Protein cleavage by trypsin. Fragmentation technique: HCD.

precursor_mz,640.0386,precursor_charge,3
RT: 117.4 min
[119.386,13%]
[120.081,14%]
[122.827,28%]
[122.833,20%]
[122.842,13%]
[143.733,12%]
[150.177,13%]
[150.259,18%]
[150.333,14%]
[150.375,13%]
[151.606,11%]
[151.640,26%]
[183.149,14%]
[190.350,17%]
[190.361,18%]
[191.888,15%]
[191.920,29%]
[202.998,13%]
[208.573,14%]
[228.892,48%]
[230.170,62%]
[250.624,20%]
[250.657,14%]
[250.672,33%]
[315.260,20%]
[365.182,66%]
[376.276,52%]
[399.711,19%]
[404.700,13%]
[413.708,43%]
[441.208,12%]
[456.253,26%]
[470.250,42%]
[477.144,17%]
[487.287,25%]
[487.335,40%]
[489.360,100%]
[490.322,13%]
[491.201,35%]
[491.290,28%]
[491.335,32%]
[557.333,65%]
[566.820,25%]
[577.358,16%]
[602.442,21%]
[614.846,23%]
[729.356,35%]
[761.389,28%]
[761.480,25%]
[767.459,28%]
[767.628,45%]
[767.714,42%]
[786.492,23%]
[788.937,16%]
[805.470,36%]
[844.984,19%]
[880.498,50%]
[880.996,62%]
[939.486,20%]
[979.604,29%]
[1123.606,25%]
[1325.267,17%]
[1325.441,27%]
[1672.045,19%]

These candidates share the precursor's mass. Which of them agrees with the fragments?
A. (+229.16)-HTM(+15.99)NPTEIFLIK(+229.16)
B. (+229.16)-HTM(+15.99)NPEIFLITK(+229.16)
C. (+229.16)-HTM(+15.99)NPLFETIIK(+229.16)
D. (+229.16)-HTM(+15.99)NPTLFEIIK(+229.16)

C
How many b and y ions does each candidate match? 6 for A, 4 for B, 9 for C and 6 for D.

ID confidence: almost certain, 98%
Peak labels:
y1 376.276
y2 489.360
y3 602.442
y6 979.604
b4 729.356
b4 2+ 365.182
b5 2+ 413.708
b6 939.486
b6 2+ 470.250
b5-H2O 2+ 404.700
immonium F 120.081
intact tag 230.170